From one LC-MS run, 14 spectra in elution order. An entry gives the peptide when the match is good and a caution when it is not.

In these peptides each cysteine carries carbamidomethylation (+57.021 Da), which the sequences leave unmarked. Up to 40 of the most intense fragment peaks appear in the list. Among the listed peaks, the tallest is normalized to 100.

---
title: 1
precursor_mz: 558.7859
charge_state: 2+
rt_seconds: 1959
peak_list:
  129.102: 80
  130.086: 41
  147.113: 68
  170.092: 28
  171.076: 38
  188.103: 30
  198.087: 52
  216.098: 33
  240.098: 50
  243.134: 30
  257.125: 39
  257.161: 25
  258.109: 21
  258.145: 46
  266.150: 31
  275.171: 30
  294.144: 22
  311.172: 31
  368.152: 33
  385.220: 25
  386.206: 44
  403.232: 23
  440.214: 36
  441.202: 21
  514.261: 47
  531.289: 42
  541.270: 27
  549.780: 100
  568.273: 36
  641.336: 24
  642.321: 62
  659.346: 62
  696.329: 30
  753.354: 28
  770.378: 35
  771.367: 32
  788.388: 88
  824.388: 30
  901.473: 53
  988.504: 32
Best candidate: QSLEQQQQK
Reliability: almost certain, 99%
Other possibilities: none found
Modified residues: none
Monoisotopic mass: 1115.5571 Da
Intensity explained: 88%
Bond coverage: 8 of 8
Order not fixed by the main ion series: none
Ion assignments: {"y1": 147.113, "y2": 275.171, "y3": 403.232, "y4": 531.289, "y4²⁺": 266.150, "y5": 659.346, "y6": 788.388, "y7": 901.473, "y8": 988.504, "b2": 216.098, "y1-H2O": 129.102, "y1-NH3": 130.086, "y2-H2O": 257.161, "y2-NH3": 258.145, "y3-H2O": 385.220, "y3-NH3": 386.206, "y4-NH3": 514.261, "y5-NH3": 642.321, "y6-H2O": 770.378, "y6-NH3": 771.367, "b2-H2O": 198.087, "b3-H2O": 311.172, "b4-H2O": 440.214, "b4-NH3": 441.202, "b5-H2O": 568.273, "b6-H2O": 696.329, "b7-H2O": 824.388, "a2": 188.103, "prec-H2O²⁺": 549.780, "internal EQ-H2O": 240.098, "internal LE": 243.134, "internal QQ": 257.125, "internal EQ": 258.109}

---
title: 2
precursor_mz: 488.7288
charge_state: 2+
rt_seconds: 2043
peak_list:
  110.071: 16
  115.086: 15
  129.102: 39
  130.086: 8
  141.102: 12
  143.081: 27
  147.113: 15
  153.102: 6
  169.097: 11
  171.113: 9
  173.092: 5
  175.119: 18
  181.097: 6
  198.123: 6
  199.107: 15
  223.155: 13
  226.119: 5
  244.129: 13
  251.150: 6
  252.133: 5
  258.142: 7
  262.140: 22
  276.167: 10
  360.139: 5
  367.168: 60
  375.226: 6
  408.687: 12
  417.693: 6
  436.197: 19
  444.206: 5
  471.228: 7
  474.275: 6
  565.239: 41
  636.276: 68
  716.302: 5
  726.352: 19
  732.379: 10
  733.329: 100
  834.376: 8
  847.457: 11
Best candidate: AATPAETCR
Reliability: almost certain, 99%
Other possibilities: none found
Modified residues: only the fixed ones
Monoisotopic mass: 975.4444 Da
Intensity explained: 68%
Bond coverage: 6 of 8
Order not fixed by the main ion series: T7-C8
Ion assignments: {"y1": 175.119, "y3": 436.197, "y4": 565.239, "y5": 636.276, "y6": 733.329, "y6²⁺": 367.168, "y7": 834.376, "y7²⁺": 417.693, "b2": 143.081, "b3": 244.129, "y6-NH3": 716.302, "y7-H2O²⁺": 408.687, "y8-H2O²⁺": 444.206, "b3-H2O": 226.119, "a2": 115.086, "internal PA-CO": 141.102, "internal PA": 169.097, "internal TP-CO": 171.113, "internal AT": 173.092, "internal TP-H2O": 181.097, "internal TP": 199.107}

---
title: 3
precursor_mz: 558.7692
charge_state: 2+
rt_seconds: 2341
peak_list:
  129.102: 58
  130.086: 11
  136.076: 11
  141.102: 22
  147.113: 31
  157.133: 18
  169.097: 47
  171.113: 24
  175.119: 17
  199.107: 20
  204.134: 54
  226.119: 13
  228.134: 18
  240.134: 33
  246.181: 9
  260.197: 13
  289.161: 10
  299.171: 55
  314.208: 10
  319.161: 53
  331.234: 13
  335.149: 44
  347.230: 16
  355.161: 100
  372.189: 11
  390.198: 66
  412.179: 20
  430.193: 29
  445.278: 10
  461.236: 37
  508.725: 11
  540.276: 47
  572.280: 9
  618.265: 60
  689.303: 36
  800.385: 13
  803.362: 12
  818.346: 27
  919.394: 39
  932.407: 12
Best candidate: AIEGSSPADNR
Reliability: highly likely, 90%
Other possibilities: none found
Modified residues: none
Monoisotopic mass: 1115.5207 Da
Intensity explained: 7%
Bond coverage: 5 of 10
Order not fixed by the main ion series: A1-I2, G4-S6, P7-D9
Ion assignments: {"y1": 175.119, "y2": 289.161, "y5": 572.280, "y8": 803.362, "y9": 932.407, "a2": 157.133}

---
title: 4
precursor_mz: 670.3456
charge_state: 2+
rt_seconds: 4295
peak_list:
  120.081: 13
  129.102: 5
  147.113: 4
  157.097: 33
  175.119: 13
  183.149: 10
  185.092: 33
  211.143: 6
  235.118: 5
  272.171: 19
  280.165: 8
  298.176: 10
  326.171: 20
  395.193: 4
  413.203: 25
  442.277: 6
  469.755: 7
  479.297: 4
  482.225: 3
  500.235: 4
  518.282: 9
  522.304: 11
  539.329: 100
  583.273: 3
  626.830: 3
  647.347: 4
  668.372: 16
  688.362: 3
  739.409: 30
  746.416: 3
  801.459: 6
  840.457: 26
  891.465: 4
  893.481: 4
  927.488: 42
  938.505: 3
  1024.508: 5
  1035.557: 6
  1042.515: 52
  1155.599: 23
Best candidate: SPLDSTAEPPAVR
Reliability: almost certain, 99%
Other possibilities: none found
Modified residues: none
Monoisotopic mass: 1338.6779 Da
Intensity explained: 83%
Bond coverage: 10 of 12
Order not fixed by the main ion series: P10-V12
Ion assignments: {"y1": 175.119, "y4": 442.277, "y5": 539.329, "y6": 668.372, "y7": 739.409, "y8": 840.457, "y9": 927.488, "y10": 1042.515, "y11": 1155.599, "y12²⁺": 626.830, "b2": 185.092, "b3": 298.176, "b4": 413.203, "b5": 500.235, "y5-NH3": 522.304, "y10-H2O": 1024.508, "b3-H2O": 280.165, "b4-H2O": 395.193, "b5-H2O": 482.225, "b6-H2O": 583.273, "a2": 157.097, "internal PL-CO": 183.149, "internal PL": 211.143, "internal PLD": 326.171}

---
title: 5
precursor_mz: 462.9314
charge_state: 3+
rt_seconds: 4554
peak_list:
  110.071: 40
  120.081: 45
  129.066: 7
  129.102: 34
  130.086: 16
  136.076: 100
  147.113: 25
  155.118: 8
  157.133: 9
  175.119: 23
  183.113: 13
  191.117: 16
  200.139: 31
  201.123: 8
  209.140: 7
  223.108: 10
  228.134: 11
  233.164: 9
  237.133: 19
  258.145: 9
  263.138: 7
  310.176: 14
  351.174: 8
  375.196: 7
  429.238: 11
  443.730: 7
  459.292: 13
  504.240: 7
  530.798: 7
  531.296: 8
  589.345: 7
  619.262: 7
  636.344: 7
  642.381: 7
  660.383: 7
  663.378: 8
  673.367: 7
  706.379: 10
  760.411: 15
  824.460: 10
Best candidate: NLVHVAHDLIQK
Reliability: highly likely, 90%
Other possibilities: none found
Modified residues: none
Monoisotopic mass: 1385.7779 Da
Intensity explained: 35%
Bond coverage: 5 of 11
Order not fixed by the main ion series: N1-L2, H4-V5, A6-D8, L9-Q11
Ion assignments: {"y1": 147.113, "y7": 824.460, "y9²⁺": 530.798, "b2": 228.134, "b8²⁺": 443.730, "y1-H2O": 129.102, "y1-NH3": 130.086, "y2-NH3": 258.145, "b3-NH3": 310.176, "a2": 200.139, "H immonium": 110.071, "y9²⁺+i": 531.296}

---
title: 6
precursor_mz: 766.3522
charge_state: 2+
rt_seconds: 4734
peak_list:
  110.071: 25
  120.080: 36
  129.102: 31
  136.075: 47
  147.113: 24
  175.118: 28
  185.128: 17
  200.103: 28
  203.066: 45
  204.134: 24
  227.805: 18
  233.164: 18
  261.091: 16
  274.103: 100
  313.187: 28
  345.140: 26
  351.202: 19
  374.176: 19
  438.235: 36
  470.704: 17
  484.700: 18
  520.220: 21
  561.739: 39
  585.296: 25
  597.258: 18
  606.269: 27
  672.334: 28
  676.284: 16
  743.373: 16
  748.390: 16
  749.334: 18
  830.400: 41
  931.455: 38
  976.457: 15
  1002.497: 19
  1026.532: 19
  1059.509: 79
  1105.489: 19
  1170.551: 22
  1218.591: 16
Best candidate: SDAAQGATSASFSFGK
Reliability: almost certain, 99%
Other possibilities: none found
Modified residues: none
Monoisotopic mass: 1530.6951 Da
Intensity explained: 57%
Bond coverage: 14 of 15
Order not fixed by the main ion series: S1-D2
Ion assignments: {"y1": 147.113, "y2": 204.134, "y3": 351.202, "y4": 438.235, "y5": 585.296, "y6": 672.334, "y7": 743.373, "y8": 830.400, "y9": 931.455, "y10": 1002.497, "y11": 1059.509, "b2": 203.066, "b3": 274.103, "b4": 345.140, "y1-H2O": 129.102, "y12-NH3": 1170.551, "internal AQ": 200.103, "F immonium": 120.080}

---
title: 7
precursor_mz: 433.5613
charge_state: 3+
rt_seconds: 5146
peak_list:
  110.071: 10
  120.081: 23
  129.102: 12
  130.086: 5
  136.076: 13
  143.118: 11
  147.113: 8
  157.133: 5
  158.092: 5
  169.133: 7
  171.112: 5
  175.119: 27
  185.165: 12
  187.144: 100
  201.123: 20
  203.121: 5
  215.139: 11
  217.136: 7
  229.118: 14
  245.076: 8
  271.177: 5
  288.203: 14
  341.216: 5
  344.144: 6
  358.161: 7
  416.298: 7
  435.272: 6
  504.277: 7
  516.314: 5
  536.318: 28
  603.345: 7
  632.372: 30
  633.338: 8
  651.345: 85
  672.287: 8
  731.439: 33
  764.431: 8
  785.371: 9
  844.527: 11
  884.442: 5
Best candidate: VALMVLCEAHR
Reliability: highly likely, 90%
Other possibilities: none found
Modified residues: only the fixed ones
Monoisotopic mass: 1297.6635 Da
Intensity explained: 13%
Bond coverage: 5 of 10
Order not fixed by the main ion series: V1-A2, L3-M4, C7-H10
Ion assignments: {"y1": 175.119, "y5": 672.287, "y6": 785.371, "y7": 884.442, "b2": 171.112, "y1-NH3": 158.092, "a2": 143.118, "H immonium": 110.071}
Likely co-fragmented peptide: VEDLIVSELRK [z=3] - y1 147.113, b2 229.118, b3 344.144, y3 416.298, y5 632.372, y6 731.439, y7 844.527

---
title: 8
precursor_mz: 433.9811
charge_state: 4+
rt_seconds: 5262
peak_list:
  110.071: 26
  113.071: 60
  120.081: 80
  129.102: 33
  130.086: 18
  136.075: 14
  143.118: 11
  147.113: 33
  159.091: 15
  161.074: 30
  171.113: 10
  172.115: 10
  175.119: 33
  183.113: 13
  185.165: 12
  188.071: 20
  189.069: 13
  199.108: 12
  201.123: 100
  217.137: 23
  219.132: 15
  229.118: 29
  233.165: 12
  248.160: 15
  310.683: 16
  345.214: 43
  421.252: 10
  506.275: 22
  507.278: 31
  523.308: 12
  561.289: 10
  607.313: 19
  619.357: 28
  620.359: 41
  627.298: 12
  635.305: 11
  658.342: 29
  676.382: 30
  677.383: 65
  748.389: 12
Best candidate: DLVGVGHHFLPSEPTK
Reliability: highly likely, 90%
Other possibilities: none found
Modified residues: none
Monoisotopic mass: 1731.8944 Da
Intensity explained: 41%
Bond coverage: 6 of 15
Order not fixed by the main ion series: D1-L2, V3-L10, S12-E13
Ion assignments: {"y1": 147.113, "y2": 248.160, "y3": 345.214, "y5": 561.289, "y6": 658.342, "b2": 229.118, "y1-H2O": 129.102, "y1-NH3": 130.086, "a2": 201.123, "H immonium": 110.071, "F immonium": 120.081}

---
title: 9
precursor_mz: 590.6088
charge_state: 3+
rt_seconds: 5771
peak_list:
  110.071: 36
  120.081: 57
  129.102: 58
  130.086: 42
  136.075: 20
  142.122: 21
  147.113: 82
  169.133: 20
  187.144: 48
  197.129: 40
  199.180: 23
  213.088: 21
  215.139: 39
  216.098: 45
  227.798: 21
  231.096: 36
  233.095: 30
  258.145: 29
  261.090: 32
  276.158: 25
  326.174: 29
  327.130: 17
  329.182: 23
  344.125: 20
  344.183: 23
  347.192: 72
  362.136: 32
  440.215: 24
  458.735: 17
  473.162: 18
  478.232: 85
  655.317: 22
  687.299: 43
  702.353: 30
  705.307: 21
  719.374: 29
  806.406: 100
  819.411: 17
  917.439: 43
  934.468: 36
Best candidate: LTEMETMQSQLMAEK
Reliability: almost certain, 99%
Other possibilities: none found
Modified residues: none
Monoisotopic mass: 1768.8045 Da
Intensity explained: 79%
Bond coverage: 10 of 14
Order not fixed by the main ion series: L1-T2, M4-T6, Q10-L11
Ion assignments: {"y1": 147.113, "y2": 276.158, "y3": 347.192, "y4": 478.232, "y6": 719.374, "y7": 806.406, "y8": 934.468, "b2": 215.139, "b3": 344.183, "b6": 705.307, "y1-H2O": 129.102, "y1-NH3": 130.086, "y2-H2O": 258.145, "y3-H2O": 329.182, "y6-NH3": 702.353, "y8-NH3": 917.439, "y8-H2O²⁺": 458.735, "b2-H2O": 197.129, "b3-H2O": 326.174, "b6-H2O": 687.299, "a2": 187.144, "internal TE-H2O": 213.088, "internal QS": 216.098, "internal TE": 231.096, "internal TM": 233.095, "internal EM": 261.090, "internal TEM-H2O": 344.125, "internal TEM": 362.136}

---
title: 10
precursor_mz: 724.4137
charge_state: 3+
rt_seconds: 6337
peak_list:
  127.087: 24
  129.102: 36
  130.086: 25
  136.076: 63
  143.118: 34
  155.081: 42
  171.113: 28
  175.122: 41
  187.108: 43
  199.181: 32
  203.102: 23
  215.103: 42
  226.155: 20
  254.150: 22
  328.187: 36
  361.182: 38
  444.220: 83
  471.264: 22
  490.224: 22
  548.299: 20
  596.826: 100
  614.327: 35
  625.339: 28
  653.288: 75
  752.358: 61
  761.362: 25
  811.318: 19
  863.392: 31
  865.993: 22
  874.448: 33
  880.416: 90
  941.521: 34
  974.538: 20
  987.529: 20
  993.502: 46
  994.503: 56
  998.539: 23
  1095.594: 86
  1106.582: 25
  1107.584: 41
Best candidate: DVIIVDSGKIEVEKPFAIAK
Reliability: about even, 60%
Other possibilities: none found
Ion assignments: {"y16²⁺": 865.993, "b2": 215.103, "b3": 328.187, "y1-H2O": 129.102, "y1-NH3": 130.086, "a2": 187.108}
Likely co-fragmented peptide: AVEYLLM[+15.9949]GIPGDR [z=2] - b2 171.113, y4 444.220, y6 614.327, y7 761.362, y8 874.448, y9 987.529

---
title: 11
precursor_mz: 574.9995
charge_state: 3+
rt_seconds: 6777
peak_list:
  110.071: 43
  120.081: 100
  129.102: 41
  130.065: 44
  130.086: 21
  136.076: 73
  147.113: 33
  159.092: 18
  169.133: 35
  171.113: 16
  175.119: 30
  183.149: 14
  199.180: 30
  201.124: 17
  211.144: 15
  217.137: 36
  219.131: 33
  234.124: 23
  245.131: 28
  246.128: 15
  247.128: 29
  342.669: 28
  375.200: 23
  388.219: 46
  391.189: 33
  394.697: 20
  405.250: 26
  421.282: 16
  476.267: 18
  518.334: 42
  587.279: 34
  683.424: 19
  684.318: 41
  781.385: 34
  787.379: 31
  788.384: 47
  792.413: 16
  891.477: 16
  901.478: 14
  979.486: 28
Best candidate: ILPPPLIPTPPPDEAR
Reliability: almost certain, 99%
Other possibilities: none found
Modified residues: none
Monoisotopic mass: 1721.9716 Da
Intensity explained: 24%
Bond coverage: 8 of 15
Order not fixed by the main ion series: I1-P4, P8-T9, P12-D13, E14-A15
Ion assignments: {"y1": 175.119, "y3": 375.200, "y5": 587.279, "y6²⁺": 342.669, "y7": 781.385, "y9": 979.486, "b4": 421.282, "b5": 518.334, "a2": 199.180, "internal LPPP": 405.250}

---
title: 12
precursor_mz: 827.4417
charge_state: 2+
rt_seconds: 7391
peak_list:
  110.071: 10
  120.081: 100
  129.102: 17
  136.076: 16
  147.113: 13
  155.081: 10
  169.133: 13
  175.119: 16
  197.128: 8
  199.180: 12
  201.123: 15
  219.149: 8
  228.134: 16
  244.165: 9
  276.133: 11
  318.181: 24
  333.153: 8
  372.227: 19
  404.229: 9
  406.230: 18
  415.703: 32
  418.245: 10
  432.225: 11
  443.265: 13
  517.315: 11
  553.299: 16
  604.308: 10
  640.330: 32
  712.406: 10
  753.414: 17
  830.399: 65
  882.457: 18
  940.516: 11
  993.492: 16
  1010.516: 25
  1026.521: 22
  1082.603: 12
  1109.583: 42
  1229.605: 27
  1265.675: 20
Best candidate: LGFAGVVQEISFGTTK
Reliability: almost certain, 99%
Other possibilities: none found
Modified residues: none
Monoisotopic mass: 1652.8774 Da
Intensity explained: 53%
Bond coverage: 10 of 15
Order not fixed by the main ion series: L1-F3, G5-V6, G13-T15
Ion assignments: {"y1": 147.113, "y4": 406.230, "y5": 553.299, "y6": 640.330, "y7": 753.414, "y8": 882.457, "y9": 1010.516, "y10": 1109.583, "y12": 1265.675, "b3": 318.181, "y1-H2O": 129.102, "y9-NH3": 993.492, "internal IS": 201.123, "internal VQ": 228.134, "internal GFA": 276.133, "internal GFAG": 333.153, "F immonium": 120.081}

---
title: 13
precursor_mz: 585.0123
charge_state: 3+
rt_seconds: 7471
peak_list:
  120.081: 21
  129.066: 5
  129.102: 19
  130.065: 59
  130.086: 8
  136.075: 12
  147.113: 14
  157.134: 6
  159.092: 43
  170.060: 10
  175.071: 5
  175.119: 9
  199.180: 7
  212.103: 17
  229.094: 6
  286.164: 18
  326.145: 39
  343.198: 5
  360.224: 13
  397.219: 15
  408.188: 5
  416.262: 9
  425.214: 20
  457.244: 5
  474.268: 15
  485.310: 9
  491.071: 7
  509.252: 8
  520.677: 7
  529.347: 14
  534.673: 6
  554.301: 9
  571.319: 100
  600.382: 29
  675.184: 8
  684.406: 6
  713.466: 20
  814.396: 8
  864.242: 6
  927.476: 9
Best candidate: LKDPSGSELLLAILQR
Reliability: highly likely, 90%
Other possibilities: none found
Modified residues: none
Monoisotopic mass: 1752.0145 Da
Intensity explained: 15%
Bond coverage: 7 of 15
Order not fixed by the main ion series: L1-E8, L14-Q15
Ion assignments: {"y1": 175.119, "y3": 416.262, "y4": 529.347, "y5": 600.382, "y6": 713.466, "b8": 814.396, "b9": 927.476}

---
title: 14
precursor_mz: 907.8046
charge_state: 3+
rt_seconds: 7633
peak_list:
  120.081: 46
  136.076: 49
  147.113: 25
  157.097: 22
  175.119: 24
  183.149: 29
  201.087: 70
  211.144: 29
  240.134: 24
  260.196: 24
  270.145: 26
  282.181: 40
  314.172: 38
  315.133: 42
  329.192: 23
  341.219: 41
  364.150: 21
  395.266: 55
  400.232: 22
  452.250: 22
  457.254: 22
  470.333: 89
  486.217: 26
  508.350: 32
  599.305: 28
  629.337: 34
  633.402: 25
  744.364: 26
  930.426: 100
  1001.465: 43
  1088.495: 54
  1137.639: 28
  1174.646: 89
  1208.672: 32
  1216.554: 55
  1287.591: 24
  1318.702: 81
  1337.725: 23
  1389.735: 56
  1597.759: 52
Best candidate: SSLESIPLALLPAAAAGASAGEDTAGAGPR
Reliability: highly likely, 90%
Other possibilities: none found
Modified residues: none
Monoisotopic mass: 2720.3981 Da
Intensity explained: 45%
Bond coverage: 12 of 29
Order not fixed by the main ion series: S1-L11, P12-A15, G17-A18, G21-E22, T24-A25, G28-P29
Ion assignments: {"y1": 175.119, "y3": 329.192, "y4": 400.232, "y5": 457.254, "y7": 629.337, "y8": 744.364, "y10": 930.426, "y11": 1001.465, "y12": 1088.495, "y14": 1216.554, "y15": 1287.591, "y19": 1597.759, "b3-H2O": 270.145, "b5-H2O": 486.217, "b6-H2O": 599.305, "internal PAA": 240.134, "internal PLA": 282.181, "internal IPLA": 395.266, "internal PLALL": 508.350}

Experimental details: The analysed material came from Mus musculus. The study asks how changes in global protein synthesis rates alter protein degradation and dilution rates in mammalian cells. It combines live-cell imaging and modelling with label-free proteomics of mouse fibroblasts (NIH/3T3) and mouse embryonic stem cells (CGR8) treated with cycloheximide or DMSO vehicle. The protein sample was treated with trypsin for digestion. Peptides were fragmented with HCD and the spectra were recorded on Orbitrap Exploris 480.